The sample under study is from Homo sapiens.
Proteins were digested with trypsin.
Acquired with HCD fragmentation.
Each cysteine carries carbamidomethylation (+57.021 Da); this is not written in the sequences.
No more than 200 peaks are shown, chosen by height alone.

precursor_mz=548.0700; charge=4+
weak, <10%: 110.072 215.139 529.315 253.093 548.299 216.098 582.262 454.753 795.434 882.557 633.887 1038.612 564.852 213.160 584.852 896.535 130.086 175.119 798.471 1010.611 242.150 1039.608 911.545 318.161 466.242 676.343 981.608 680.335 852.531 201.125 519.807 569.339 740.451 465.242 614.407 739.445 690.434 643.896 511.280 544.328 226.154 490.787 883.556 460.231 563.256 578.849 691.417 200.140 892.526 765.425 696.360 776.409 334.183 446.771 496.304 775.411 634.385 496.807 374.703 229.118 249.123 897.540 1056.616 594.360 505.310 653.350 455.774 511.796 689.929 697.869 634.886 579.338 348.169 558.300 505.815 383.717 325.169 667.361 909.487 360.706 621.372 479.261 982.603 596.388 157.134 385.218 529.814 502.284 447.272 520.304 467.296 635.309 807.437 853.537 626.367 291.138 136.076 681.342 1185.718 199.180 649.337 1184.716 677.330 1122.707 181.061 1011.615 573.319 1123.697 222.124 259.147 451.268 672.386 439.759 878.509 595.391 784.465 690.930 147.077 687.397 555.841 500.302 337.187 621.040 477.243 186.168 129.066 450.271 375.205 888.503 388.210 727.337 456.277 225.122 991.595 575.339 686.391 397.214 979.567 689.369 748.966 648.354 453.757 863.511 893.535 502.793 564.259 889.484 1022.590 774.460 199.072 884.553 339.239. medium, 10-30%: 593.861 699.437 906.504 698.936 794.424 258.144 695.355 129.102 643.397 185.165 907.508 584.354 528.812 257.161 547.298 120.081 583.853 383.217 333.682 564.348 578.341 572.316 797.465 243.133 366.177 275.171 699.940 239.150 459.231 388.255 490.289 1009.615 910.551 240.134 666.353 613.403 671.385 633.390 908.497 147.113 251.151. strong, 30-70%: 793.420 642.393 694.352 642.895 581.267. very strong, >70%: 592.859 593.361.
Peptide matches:
* SQIHDIVLVGGSTRIPKIQK | 0.90
Modifications: none
Molecular formula: C97H169N29O28
Calculated monoisotopic mass: 2188.2692 Da
Error: -8.3 ppm
Share of listed intensity explained: 62%
Backbone bonds with an ion: 13 of 19
From protein: Heat shock cognate 71 kDa protein (HSPA8, P11142)
Organism: Homo sapiens
Order taken from the database: S1-Q2, G11-I15, P16-K17
Marked peaks:
m/z 592.859: y11²⁺
m/z 593.361: y11²⁺ isotope
m/z 793.420: b7
m/z 642.393: y12²⁺
m/z 694.352: b6
m/z 642.895: y12²⁺ isotope
m/z 581.267: b5
m/z 593.861: y11²⁺ 2nd isotope
m/z 699.437: y13²⁺ isotope
m/z 906.504: b8
m/z 698.936: y13²⁺
m/z 794.424: b7 isotope
m/z 258.144: y2-NH3
m/z 695.355: b6 isotope
m/z 129.102: y1-H2O
m/z 643.397: y12²⁺ 2nd isotope
m/z 185.165: internal-IV-CO
m/z 907.508: b8 isotope
m/z 584.354: y11-H2O²⁺ isotope
m/z 257.161: y2-H2O
m/z 583.853: y11-H2O²⁺
m/z 564.348: y10²⁺
m/z 366.177: internal-IHD
m/z 275.171: y2
m/z 699.940: y13²⁺ 2nd isotope
m/z 388.255: y3
m/z 666.353: a6
m/z 613.403: y5
m/z 633.390: y12-H2O²⁺
m/z 147.113: y1
m/z 251.151: internal-IH
m/z 110.072: immonium H
m/z 253.093: internal-HD
m/z 216.098: b2
m/z 795.434: b7 2nd isotope
m/z 633.887: y12-H2O²⁺ isotope
m/z 564.852: y10²⁺ isotope
m/z 213.160: internal-IV
m/z 584.852: y11-H2O²⁺ 2nd isotope
m/z 130.086: y1-NH3
m/z 242.150: internal-QI
m/z 466.242: b4
m/z 676.343: b6-H2O
m/z 201.125: internal-DI-CO
m/z 465.242: internal-HDIV
m/z 614.407: y5 isotope
m/z 690.434: y13-H2O²⁺ isotope
m/z 643.896: y12²⁺ 3rd isotope
m/z 226.154: internal-PK
m/z 563.256: b5-H2O
m/z 765.425: a7
m/z 696.360: b6 2nd isotope
m/z 775.411: b7-H2O
m/z 634.385: y12-H2O²⁺ 2nd isotope
m/z 229.118: internal-DI
m/z 594.360: y11²⁺ 3rd isotope
m/z 689.929: y13-H2O²⁺
m/z 634.886: y12-H2O²⁺ 3rd isotope
m/z 667.361: a6 isotope
m/z 621.372: y17³⁺ isotope
m/z 479.261: internal-IHDI
m/z 467.296: internal-PKIQ
m/z 291.138: b5²⁺
m/z 1185.718: y11 isotope
m/z 1184.716: y11
m/z 677.330: b6-NH3
m/z 259.147: y2-NH3 isotope
m/z 878.509: a8
m/z 690.930: y13-H2O²⁺ 2nd isotope
m/z 555.841: y10-NH3²⁺
m/z 621.040: y17³⁺
m/z 186.168: internal-IV-CO isotope
m/z 388.210: b7-H2O²⁺
m/z 397.214: b7²⁺
m/z 453.757: b8²⁺
m/z 564.259: b5-H2O isotope
m/z 889.484: b8-NH3
m/z 199.072: b2-NH3
m/z 339.239: internal-IPK